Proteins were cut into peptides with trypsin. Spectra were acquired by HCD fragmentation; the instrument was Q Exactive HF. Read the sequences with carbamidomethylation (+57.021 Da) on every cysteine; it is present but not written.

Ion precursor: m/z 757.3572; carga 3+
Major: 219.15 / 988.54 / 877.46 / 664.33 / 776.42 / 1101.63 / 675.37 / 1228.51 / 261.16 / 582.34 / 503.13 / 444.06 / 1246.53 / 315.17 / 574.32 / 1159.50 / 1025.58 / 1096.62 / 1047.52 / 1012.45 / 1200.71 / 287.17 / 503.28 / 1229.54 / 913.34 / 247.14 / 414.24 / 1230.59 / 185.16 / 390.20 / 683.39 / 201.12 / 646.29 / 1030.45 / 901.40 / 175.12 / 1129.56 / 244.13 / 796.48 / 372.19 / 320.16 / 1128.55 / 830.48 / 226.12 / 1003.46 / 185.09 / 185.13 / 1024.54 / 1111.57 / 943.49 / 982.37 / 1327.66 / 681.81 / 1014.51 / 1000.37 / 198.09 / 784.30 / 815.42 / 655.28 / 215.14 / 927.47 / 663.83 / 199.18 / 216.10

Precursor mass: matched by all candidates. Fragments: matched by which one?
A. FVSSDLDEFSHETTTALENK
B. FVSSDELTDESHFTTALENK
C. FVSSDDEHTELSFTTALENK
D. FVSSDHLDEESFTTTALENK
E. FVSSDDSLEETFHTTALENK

D, i.e. FVSSDHLDEESFTTTALENK. Totals of matched b and y ions: 10 for A, 8 for B, 8 for C, 15 for D and 8 for E.

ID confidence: high, 99%
Interpreted peaks: 219.15 (a2), 877.46 (y8), 776.42 (y7), 675.37 (y6), 1228.51 (b11-H2O), 261.16 (y2), 1246.53 (b11), 574.32 (y5), 1159.50 (b10), 1012.45 (y18²⁺), 503.28 (y4), 247.14 (b2), 390.20 (y3), 1030.45 (b9), 901.40 (b8), 244.13 (y2-NH3), 372.19 (y3-H2O), 1003.46 (y18-H2O²⁺), 1024.54 (y9), 1111.57 (y10), 655.28 (b6-H2O)
Further peaks fit a co-eluting peptide: ASGVVIGTGLNTQIGK, charge 2, m/z 757.93; its peaks: 216.10 (b3), 315.17 (b4), 414.24 (b5), 988.54 (y10), 1101.63 (y11)